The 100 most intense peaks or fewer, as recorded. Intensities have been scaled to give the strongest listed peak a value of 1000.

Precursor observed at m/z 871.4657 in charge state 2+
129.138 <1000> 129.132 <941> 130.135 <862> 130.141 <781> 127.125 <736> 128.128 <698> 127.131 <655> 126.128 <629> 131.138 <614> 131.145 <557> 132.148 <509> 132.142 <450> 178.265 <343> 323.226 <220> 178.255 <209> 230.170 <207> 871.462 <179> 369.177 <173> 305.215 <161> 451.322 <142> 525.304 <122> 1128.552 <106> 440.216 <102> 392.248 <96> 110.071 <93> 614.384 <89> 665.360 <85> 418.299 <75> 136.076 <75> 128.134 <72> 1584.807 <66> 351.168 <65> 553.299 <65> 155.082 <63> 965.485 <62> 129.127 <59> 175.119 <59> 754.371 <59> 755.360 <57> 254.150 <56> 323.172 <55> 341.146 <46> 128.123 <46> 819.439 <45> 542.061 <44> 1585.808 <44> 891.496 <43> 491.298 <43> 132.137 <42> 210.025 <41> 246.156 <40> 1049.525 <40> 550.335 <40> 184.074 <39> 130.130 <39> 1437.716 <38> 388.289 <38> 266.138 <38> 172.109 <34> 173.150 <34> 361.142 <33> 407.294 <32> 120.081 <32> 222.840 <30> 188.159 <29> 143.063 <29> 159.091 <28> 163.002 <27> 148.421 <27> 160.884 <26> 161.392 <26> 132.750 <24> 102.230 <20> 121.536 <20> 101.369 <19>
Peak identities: y1 +K[+304.2071] 451.322, y2 +Y 614.384, y4 +NY 891.496, b1 +[+304.2071]-S 392.248, b3 +WS 665.360, b5 +WN 965.485, b6 +Y 1128.552, a2 550.335, precursor 2+ 871.462, imm(Y) 136.076, imm(W) 159.091, cleaved tag 305.215, reporter 126.128, reporter 127.125, reporter 127.131, reporter 128.123, reporter 128.128, reporter 128.134, reporter 129.127, reporter 129.132, reporter 129.138, reporter 130.130, reporter 130.135, reporter 130.141, reporter 131.138, reporter 131.145, reporter 132.137, reporter 132.142, reporter 132.148
What it could be:
  [+304.2071]-SWSWNYYK[+304.2071] - 0.99
Modified residues: a TMTpro tag on the N-terminus and a TMTpro tag on K8
Calculated monoisotopic mass: 1740.9121 Da
Precursor error: +2.7 ppm
Cleavages seen: 6 of 7
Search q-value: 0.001
Measured neutral mass: 1740.917 Da
Order not fixed by the main ion series: W2-S3

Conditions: Organism: Mus musculus. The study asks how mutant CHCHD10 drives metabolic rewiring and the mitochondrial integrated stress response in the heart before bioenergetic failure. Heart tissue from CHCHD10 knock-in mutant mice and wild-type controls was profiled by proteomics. The sample: material: heart. The protease here was trypsin. The instrument in this experiment was Orbitrap Fusion Lumos; ions were fragmented by HCD.